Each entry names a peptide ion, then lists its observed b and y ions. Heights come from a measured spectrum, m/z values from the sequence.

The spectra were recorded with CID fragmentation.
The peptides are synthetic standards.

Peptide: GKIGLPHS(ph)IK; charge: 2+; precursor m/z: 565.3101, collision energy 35
536.799, 999 y9 2+
661.307, 200 y5
469.313, 170 b5
831.412, 90 y7
186.124, 60 b2
299.208, 60 b3
427.195, 60 y3
435.715, 50 b8 2+
472.752, 50 y8 2+
944.497, 50 y8
703.425, 40 b7
260.197, 30 y2
356.229, 30 b4
774.391, 30 y6
983.507, 30 b9
235.160, 20 b5 2+
492.257, 10 b9 2+
870.423, 10 b8

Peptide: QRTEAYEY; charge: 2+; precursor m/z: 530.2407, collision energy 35
439.704, 999 b7 2+
878.400, 899 b7
749.358, 689 b6
182.081, 440 y1
586.294, 230 b5
311.124, 160 y2
474.187, 120 y3
515.257, 90 b4
375.182, 80 b6 2+
293.651, 60 b5 2+
285.167, 40 b2
775.314, 40 y6
386.215, 20 b3
545.224, 20 y4
466.211, 10 y7 2+

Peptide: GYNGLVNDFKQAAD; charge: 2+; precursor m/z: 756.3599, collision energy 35
689.841, 999 b13 2+
654.323, 599 b12 2+
908.411, 330 y8
1007.479, 220 y9
646.318, 200 y12 2+
727.849, 200 y13 2+
604.309, 150 b6
532.273, 140 y5
679.341, 130 y6
1108.542, 130 b10
718.352, 120 b7
618.804, 110 b11 2+
1307.638, 110 b12
505.241, 90 b5
1236.601, 90 b11
833.379, 70 b8
980.447, 70 b9
794.368, 60 y7
404.178, 50 y4
560.785, 40 y10 2+
589.296, 40 y11 2+
1177.585, 40 y11
1120.563, 30 y10
276.119, 20 y3
335.135, 20 b3
392.156, 20 b4
1291.628, 20 y12
397.688, 10 y7 2+
454.709, 10 y8 2+
504.243, 10 y9 2+
554.775, 10 b10 2+

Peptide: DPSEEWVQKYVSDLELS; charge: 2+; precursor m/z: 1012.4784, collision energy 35
959.957, 999 b16 2+
903.415, 799 b15 2+
1361.637, 390 b11
558.204, 130 b5
838.894, 120 b14 2+
843.352, 120 b7
971.411, 110 b8
782.352, 90 b13 2+
663.320, 70 y6
1262.569, 70 b10
1676.780, 70 b14
1099.505, 60 b9
1448.669, 60 b12
1563.696, 60 b13
744.284, 50 b6
925.451, 50 y8
1053.546, 50 y9
681.322, 40 b11 2+
1181.605, 40 y10
1280.673, 30 y11
724.838, 20 b12 2+
762.388, 20 y7
954.965, 20 y16 2+
1466.753, 20 y12
631.788, 10 b10 2+
906.439, 10 y15 2+
1805.823, 10 b15

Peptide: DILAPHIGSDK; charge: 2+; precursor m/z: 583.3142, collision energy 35
753.389, 999 y7
469.259, 430 y9 2+
824.426, 400 y8
342.202, 300 b3
413.239, 220 b4
937.510, 220 y9
229.118, 200 b2
377.198, 160 y7 2+
525.801, 100 y10 2+
519.277, 80 y5
406.193, 60 y4
760.435, 60 b7
328.672, 40 y6 2+
656.336, 40 y6
1019.516, 40 b10
647.351, 30 b6
324.179, 20 b6 2+
510.292, 20 b5
817.457, 20 b8
349.172, 10 y3
452.748, 10 b9 2+
904.489, 10 b9

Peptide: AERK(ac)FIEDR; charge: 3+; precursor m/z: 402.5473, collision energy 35
419.188, 999 y3
532.273, 569 y4
337.685, 549 b5 2+
394.227, 410 b6 2+
503.277, 320 y7 2+
674.362, 220 b5
290.146, 160 y2
266.640, 130 y4 2+
567.799, 110 y8 2+
175.119, 70 y1
201.087, 70 b2
527.294, 70 b4
264.150, 60 b4 2+
458.748, 60 b7 2+
679.341, 60 y5
340.174, 40 y5 2+
357.188, 20 b3
516.261, 20 b8 2+
787.446, 20 b6
425.227, 10 y6 2+

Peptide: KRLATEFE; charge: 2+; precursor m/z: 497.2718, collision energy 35
424.171, 999 y3
699.415, 919 b6
295.129, 709 y2
846.483, 380 b7
433.224, 220 y7 2+
469.325, 200 b4
350.211, 160 b6 2+
148.060, 130 y1
285.203, 100 b2
570.372, 90 b5
865.441, 80 y7
709.340, 50 y6
398.287, 40 b3
525.219, 30 y4
285.690, 20 b5 2+

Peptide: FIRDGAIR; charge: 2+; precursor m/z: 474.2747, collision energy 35
416.262, 999 y4
532.288, 889 b4
773.430, 659 b7
417.261, 410 b3
175.119, 360 y1
531.289, 330 y5
660.346, 310 b6
400.741, 160 y7 2+
344.198, 120 y6 2+
261.160, 70 b2
359.240, 60 y3
589.309, 60 b5
687.390, 50 y6
288.203, 40 y2
800.474, 40 y7
387.219, 30 b7 2+
330.677, 20 b6 2+

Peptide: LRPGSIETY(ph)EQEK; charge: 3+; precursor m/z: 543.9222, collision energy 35
427.740, 999 b8 2+
624.383, 759 b6
377.216, 739 b7 2+
439.171, 699 y6 2+
877.334, 579 y6
680.787, 500 y11 2+
503.692, 460 y7 2+
511.299, 410 b5
776.286, 380 y5
753.425, 350 b7
533.257, 330 y4
270.192, 290 b2
632.261, 270 y10 2+
312.695, 220 b6 2+
742.327, 180 b12 2+
560.234, 140 y8 2+
388.647, 130 y5 2+
758.838, 90 y12 2+
276.155, 80 y2
404.214, 80 y3
424.267, 80 b4
677.806, 70 b11 2+
256.153, 60 b5 2+
367.245, 50 b3
202.611, 40 y3 2+
613.776, 40 b10 2+
1006.377, 40 y7
854.473, 30 b8
549.255, 20 b9 2+
603.750, 20 y9 2+
184.126, 10 b3 2+

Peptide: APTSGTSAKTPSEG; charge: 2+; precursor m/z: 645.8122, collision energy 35
902.458, 999 b10
608.296, 812 b13 2+
389.167, 728 y4
610.294, 728 y13 2+
776.378, 708 y8
618.309, 624 y6
934.448, 541 y10
689.346, 479 y7
1021.480, 479 y11
877.426, 458 y9
801.410, 395 b9
490.214, 375 y5
1122.527, 291 y12
543.775, 270 b12 2+
602.278, 208 b7
515.246, 187 b6
673.315, 166 b8
1086.543, 166 b12
270.145, 104 b3
357.177, 104 b4
414.198, 104 b5
561.767, 104 y12 2+
292.114, 62 y3
500.259, 62 b11 2+
388.693, 42 y8 2+

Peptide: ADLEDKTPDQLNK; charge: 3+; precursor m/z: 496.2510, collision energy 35
529.777, 999 y9 2+
650.841, 969 y11 2+
594.299, 949 y10 2+
357.693, 440 y6 2+
714.378, 260 y6
187.071, 140 b2
708.354, 140 y12 2+
672.320, 130 b6
300.155, 120 b3
387.187, 120 b7 2+
472.264, 120 y8 2+
773.368, 110 b7
429.198, 100 b4
670.820, 100 b12 2+
374.240, 50 y3
435.714, 50 b8 2+
617.325, 50 y5
408.217, 40 y7 2+
544.225, 30 b5
613.799, 30 b11 2+
261.156, 20 y2
502.298, 20 y4
557.257, 20 b10 2+
147.113, 10 y1
815.426, 10 y7

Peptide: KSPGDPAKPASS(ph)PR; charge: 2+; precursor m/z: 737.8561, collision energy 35
485.235, 999 b5
990.477, 969 y9
581.766, 749 y11 2+
673.809, 390 y13 2+
630.293, 380 y12 2+
694.292, 250 y6
781.420, 220 b8
1105.504, 160 y10
893.424, 150 y8
272.172, 110 y2
653.325, 60 b7
439.170, 50 y3
650.800, 40 b13 2+
370.208, 30 b4
526.202, 30 y4
597.239, 30 y5
822.387, 30 y7
1036.542, 30 b11
1162.525, 30 y11
1259.578, 30 y12
582.288, 20 b6
602.274, 20 b12 2+
949.510, 20 b10
1203.541, 20 b12